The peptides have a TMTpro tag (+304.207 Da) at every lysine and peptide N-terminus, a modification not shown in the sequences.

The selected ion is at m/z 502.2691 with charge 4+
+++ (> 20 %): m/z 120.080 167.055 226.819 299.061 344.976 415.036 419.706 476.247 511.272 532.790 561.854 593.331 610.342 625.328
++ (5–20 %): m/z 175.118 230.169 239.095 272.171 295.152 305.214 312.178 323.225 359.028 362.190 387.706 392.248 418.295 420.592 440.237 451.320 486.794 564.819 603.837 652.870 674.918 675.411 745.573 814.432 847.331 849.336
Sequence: RM[Oxidation]DDLLQGFVAQHR
Probability: 0.99
Precursor error: -0.8 ppm
Intensity explained: 35%
Bond coverage: 11 of 13
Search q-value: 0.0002
Precursor neutral mass: 2005.047 Da
Residues whose order the peaks leave open: R1-D3
Ions assigned:
- F immonium, 120.080
- y1, 175.118
- y2-NH3, 295.152
- tag ion, 305.214
- y2, 312.178
- b3++, 362.190
- b4++, 419.706
- y3, 440.237
- b5++, 476.247
- y4, 511.272
- b6++, 532.790
- y5, 610.342
- b8++, 625.328
- y7, 814.432

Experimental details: Cleaved with trypsin. The spectra were recorded on Orbitrap Fusion Lumos.